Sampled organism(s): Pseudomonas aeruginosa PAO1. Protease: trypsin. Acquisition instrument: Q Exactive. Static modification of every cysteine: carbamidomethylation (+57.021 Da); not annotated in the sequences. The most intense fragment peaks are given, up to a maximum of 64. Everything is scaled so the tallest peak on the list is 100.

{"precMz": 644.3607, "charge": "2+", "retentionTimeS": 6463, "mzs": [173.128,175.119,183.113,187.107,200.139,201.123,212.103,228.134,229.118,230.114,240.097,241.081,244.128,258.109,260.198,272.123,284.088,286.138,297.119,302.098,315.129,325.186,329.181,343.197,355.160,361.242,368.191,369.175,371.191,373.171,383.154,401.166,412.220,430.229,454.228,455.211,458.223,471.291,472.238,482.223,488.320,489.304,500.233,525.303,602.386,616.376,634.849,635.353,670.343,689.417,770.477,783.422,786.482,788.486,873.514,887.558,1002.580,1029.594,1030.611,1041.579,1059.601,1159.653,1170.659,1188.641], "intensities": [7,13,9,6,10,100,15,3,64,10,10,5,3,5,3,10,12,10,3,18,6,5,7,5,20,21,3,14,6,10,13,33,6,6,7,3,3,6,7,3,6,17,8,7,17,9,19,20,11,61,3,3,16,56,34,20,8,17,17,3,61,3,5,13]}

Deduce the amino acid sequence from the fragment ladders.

The precursor ion (m/z 644.3607, charge 2+) has a neutral mass of 1286.707 Da.

y series, read from the C-terminus, starting from water plus a proton (19.018):
y2 260.198: +241.180 = a gap consistent with K + L/I
y3 361.242: +101.044 = T
y4 489.304: +128.062 = Q
y5 602.386: +113.082 = L/I
y6 689.417: +87.031 = S
y7 788.486: +99.069 = V
y8 887.558: +99.072 = V
y9 1002.580: +115.022 = D
y10 1059.601: +57.021 = G
y11 1188.641: +129.040 = E
How far from the last y ion to MH+? 99.07 = V

Here is the b series, read from the N-terminus and starting from a proton (1.007):
b2 229.118: +228.111 = a gap consistent with D + L/I, or E + V, or M + P
b3 286.138: +57.020 = G
b4 401.166: +115.028 = D
b5 500.233: +99.067 = V

Putting the steps together: VEGDVVSLQT[gap 241.180]. This is not a full sequence. Read L as L or I.

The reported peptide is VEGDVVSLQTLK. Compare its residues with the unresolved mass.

LK accounts for the 241.180 gap (calc. 241.179).
Total: 1286.708 Da calculated, 1286.707 Da from the precursor.

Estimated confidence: 0.99
Fragment assignments: 187.107 = internal-VS, 201.123 = a2, 212.103 = internal-QT-18, 229.118 = b2, 230.114 = internal-QT, 260.198 = y2, 272.123 = internal-GDV, 284.088 = internal-EGD-18, 286.138 = b3, 302.098 = internal-EGD, 325.186 = internal-LQT-18, 329.181 = internal-SLQ, 343.197 = internal-LQT, 361.242 = y3, 371.191 = internal-GDVV, 373.171 = a4, 383.154 = b4-18, 401.166 = b4, 430.229 = internal-SLQT, 471.291 = y4-18, 472.238 = a5, 482.223 = b5-18, 489.304 = y4, 500.233 = b5, 602.386 = y5, 635.353 = precursor-18^2, 689.417 = y6, 770.477 = y7-18, 788.486 = y7, 887.558 = y8, 1002.580 = y9, 1059.601 = y10, 1188.641 = y11